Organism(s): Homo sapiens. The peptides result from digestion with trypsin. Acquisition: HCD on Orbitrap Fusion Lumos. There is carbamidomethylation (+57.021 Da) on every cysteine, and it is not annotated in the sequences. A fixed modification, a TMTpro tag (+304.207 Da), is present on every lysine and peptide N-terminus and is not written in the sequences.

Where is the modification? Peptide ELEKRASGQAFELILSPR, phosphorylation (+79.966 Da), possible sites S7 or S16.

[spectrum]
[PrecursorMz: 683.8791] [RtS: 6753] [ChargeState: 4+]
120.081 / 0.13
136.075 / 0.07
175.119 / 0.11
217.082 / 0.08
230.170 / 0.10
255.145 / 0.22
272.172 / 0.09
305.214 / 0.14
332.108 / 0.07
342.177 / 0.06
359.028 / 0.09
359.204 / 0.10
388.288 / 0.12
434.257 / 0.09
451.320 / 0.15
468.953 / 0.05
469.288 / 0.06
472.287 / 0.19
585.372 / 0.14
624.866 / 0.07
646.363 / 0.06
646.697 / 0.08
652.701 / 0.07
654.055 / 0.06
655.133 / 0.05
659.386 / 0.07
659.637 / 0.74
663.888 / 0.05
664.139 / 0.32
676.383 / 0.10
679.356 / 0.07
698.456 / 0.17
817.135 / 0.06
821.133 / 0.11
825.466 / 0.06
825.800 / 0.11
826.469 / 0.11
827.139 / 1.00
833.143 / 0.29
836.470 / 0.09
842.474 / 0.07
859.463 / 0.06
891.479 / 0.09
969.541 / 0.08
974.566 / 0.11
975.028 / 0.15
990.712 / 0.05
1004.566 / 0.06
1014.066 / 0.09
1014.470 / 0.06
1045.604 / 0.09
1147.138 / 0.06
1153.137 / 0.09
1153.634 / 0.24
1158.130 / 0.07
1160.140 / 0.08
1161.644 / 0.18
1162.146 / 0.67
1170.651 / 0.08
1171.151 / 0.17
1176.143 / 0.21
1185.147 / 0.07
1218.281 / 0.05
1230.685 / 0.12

Placement on S7 fits y4+ at 472.287, y5+ at 585.372 and y6+ at 698.456; placement on S16 does not. The site turns out to be S7: ELEKRAS(+79.97)GQAFELILSPR.

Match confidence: secure, 99%
Peak assignments:
y1+: 175.119
y2+: 272.172
y3+: 359.204
y4+: 472.287
y5+: 585.372
y6+: 698.456
y8+: 974.566
y9+: 1045.604
y11+: 1230.685
b1+: 434.257
b3+: 676.383
y2-NH3+: 255.145
y3-NH3+: 342.177
prec-H3PO4++++: 659.386
imm. F: 120.081
cleaved tag: 305.214